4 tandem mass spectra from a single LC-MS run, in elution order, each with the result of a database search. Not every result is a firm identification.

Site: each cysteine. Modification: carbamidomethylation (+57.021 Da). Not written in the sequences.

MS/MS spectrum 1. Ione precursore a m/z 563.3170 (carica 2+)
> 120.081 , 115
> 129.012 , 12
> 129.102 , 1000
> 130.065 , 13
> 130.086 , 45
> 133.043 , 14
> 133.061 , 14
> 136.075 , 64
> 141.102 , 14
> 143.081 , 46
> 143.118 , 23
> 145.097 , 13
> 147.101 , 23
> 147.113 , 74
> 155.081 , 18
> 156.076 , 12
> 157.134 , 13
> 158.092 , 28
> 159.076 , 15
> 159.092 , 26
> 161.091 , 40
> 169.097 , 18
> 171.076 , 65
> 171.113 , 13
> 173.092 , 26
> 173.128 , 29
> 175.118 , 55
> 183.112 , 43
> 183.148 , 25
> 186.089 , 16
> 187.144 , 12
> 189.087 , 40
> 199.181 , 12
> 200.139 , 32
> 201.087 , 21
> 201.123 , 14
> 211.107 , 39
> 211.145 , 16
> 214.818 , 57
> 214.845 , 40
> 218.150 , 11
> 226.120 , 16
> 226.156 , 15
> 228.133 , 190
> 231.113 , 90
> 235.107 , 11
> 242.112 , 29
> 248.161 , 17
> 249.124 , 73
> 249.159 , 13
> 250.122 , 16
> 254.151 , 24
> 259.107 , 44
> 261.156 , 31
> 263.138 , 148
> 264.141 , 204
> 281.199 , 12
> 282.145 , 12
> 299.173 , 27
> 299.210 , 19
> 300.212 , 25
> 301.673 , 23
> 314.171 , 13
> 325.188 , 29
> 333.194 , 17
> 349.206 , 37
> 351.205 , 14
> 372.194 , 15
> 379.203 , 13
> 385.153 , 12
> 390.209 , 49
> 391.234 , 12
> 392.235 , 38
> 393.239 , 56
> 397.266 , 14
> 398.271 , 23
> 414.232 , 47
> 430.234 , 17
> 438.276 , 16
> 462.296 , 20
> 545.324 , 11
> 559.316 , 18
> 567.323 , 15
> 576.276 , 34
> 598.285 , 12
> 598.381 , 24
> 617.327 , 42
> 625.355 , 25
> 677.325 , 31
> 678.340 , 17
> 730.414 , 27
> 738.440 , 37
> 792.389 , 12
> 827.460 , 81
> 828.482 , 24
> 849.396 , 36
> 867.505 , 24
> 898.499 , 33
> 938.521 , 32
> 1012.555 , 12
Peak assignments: 147.113 -> y1 +K, 261.156 -> y2 +N, 617.327 -> y5 +NIE, 730.414 -> y6 +I, 827.460 -> y7 +P, 414.232 -> y7++, 898.499 -> y8 +A, 1012.555 -> y9 +N, 228.133 -> b2 +LN, 299.173 -> b3 +A, 129.102 -> y1-H2O, 130.086 -> y1-NH3, 372.194 -> y3-H2O, 211.107 -> b2-NH3, 282.145 -> b3-NH3, 379.203 -> b4-NH3, 200.139 -> a2
Match: LNAPINIENK (almost certain)
Elemental formula: C49H84N14O16
Intensity explained: 41%
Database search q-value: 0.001

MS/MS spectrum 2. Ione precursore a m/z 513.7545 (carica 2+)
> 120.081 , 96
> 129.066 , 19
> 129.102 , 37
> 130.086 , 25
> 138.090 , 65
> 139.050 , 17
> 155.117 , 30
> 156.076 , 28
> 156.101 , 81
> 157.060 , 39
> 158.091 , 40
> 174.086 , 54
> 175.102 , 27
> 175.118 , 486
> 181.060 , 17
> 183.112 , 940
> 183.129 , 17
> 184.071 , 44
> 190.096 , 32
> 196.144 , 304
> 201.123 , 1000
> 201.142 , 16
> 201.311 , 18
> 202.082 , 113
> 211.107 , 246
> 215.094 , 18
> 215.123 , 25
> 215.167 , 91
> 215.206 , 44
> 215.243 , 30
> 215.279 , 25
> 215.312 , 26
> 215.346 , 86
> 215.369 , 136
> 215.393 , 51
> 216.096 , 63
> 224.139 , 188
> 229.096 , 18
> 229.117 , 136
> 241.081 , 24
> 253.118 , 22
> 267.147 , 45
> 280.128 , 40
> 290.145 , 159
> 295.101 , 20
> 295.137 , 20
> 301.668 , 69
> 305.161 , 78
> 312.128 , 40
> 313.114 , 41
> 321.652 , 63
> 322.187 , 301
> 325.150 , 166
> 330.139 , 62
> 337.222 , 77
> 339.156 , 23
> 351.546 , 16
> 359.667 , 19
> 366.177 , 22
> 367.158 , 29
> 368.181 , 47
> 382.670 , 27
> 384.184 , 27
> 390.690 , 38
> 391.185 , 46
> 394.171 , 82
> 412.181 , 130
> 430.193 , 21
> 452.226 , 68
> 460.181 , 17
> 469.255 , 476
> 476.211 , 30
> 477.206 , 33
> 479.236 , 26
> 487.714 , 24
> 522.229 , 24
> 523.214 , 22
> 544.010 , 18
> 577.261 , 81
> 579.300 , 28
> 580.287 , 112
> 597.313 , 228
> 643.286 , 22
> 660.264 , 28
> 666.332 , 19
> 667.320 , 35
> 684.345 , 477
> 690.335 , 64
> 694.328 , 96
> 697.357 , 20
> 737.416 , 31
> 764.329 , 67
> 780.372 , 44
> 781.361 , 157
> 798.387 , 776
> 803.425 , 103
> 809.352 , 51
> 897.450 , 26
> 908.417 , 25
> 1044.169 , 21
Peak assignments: 175.118 -> y1 +R, 322.187 -> y2 +F, 469.255 -> y3 +F, 597.313 -> y4 +Q, 684.345 -> y5 +S, 798.387 -> y6 +N, 897.450 -> y7 +V, 229.117 -> b2 +EV, 430.193 -> b4 +NS, 158.091 -> y1-NH3, 305.161 -> y2-NH3, 452.226 -> y3-NH3, 579.300 -> y4-H2O, 580.287 -> y4-NH3, 666.332 -> y5-H2O, 667.320 -> y5-NH3, 780.372 -> y6-H2O, 781.361 -> y6-NH3, 390.690 -> y6-H2O++, 391.185 -> y6-NH3++, 211.107 -> b2-H2O, 325.150 -> b3-H2O, 412.181 -> b4-H2O, 201.123 -> a2, 174.086 -> int. NS-CO, 184.071 -> int. NS-H2O, 202.082 -> int. NS, 216.096 -> int. SQ, 312.128 -> int. NSQ-H2O, 330.139 -> int. NSQ, 477.206 -> int. NSQF, 120.081 -> imm(F)
Match: EVNSQFFR (almost certain)
Elemental formula: C46H67N13O14
Intensity explained: 58%
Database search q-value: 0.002

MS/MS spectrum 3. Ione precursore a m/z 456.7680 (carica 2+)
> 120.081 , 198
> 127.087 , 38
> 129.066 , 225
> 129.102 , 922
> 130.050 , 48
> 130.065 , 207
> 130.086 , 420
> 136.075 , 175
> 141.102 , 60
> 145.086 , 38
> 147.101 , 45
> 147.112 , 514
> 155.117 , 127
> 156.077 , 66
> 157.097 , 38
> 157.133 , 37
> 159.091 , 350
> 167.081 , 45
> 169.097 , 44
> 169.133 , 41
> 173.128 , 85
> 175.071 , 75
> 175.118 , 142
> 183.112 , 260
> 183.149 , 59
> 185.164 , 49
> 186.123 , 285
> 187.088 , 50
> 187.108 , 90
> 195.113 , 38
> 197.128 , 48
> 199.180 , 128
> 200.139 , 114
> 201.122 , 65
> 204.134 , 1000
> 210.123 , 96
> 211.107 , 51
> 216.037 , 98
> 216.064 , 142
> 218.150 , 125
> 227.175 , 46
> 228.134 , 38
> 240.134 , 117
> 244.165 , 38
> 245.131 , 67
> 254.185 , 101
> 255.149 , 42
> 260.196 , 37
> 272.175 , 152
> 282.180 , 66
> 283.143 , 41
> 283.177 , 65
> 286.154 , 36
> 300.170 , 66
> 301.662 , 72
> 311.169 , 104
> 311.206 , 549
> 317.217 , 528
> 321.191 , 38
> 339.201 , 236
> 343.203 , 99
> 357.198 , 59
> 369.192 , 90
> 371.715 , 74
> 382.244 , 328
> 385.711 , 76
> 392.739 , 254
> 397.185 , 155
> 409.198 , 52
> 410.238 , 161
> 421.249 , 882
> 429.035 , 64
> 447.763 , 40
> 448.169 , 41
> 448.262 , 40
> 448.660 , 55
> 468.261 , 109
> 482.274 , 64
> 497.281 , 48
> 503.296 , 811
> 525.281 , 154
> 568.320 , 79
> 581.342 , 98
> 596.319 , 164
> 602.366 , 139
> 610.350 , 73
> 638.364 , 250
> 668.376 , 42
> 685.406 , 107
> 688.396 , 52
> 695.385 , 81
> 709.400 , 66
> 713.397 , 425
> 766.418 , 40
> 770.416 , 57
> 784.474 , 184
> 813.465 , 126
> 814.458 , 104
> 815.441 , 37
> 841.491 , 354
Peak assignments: 147.112 -> y1 +K, 204.134 -> y2 +G, 317.217 -> y3 +I, 339.201 -> b3 +LPQ, 525.281 -> b4 +W, 596.319 -> b5 +A, 709.400 -> b6 +I, 766.418 -> b7 +G, 129.102 -> y1-H2O, 130.086 -> y1-NH3, 186.123 -> y2-H2O, 187.108 -> y2-NH3, 321.191 -> b3-H2O, 183.149 -> a2, 311.206 -> a3, 568.320 -> a5, 447.763 -> precursor-H2O++, 159.091 -> imm(W), 448.262 -> precursor-H2O++ M+1
Match: LPQWAIGK (about even)

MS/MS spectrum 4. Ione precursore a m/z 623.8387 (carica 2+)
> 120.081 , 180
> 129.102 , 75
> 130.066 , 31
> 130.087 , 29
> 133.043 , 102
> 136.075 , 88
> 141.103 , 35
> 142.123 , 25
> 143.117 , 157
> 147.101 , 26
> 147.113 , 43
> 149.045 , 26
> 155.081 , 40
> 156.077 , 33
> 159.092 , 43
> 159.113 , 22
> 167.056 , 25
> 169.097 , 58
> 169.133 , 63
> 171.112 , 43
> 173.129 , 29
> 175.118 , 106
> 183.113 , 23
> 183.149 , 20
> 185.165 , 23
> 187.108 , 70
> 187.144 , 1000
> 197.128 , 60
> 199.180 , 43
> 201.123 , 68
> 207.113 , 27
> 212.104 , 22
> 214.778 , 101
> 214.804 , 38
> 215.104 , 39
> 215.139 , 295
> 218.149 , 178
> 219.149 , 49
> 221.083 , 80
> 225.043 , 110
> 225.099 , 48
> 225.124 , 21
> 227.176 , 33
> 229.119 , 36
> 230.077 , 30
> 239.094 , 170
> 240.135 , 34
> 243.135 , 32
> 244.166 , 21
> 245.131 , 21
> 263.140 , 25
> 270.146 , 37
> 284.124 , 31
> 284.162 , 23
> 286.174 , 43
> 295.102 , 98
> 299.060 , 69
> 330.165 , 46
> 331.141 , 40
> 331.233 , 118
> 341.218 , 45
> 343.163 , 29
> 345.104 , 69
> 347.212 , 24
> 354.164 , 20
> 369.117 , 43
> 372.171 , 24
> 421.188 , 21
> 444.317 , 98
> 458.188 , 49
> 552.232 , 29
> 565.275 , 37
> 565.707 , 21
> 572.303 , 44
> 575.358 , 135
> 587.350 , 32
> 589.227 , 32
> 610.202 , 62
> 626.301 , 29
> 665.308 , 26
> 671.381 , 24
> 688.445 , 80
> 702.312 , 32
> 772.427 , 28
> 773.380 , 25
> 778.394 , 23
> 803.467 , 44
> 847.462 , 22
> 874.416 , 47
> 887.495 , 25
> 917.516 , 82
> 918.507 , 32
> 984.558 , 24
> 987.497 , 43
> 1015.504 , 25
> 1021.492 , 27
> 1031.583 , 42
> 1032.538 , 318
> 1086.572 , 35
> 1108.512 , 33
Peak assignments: 147.113 -> y1 +K, 331.233 -> y3 +AL, 444.317 -> y4 +L, 229.119 -> b2 +DI, 343.163 -> b3 +N, 589.227 -> b5 +MD, 702.312 -> b6 +L, 987.497 -> b9 +TLA, 129.102 -> y1-H2O, 130.087 -> y1-NH3, 887.495 -> y8-NH3, 201.123 -> a2
Match: DINMDLTLALK (highly likely)
Elemental formula: C54H95N13O18S
Intensity explained: 10%
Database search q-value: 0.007

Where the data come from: Proteolysis was carried out with trypsin. MS/MS on Q Exactive HF, fragmentation by HCD.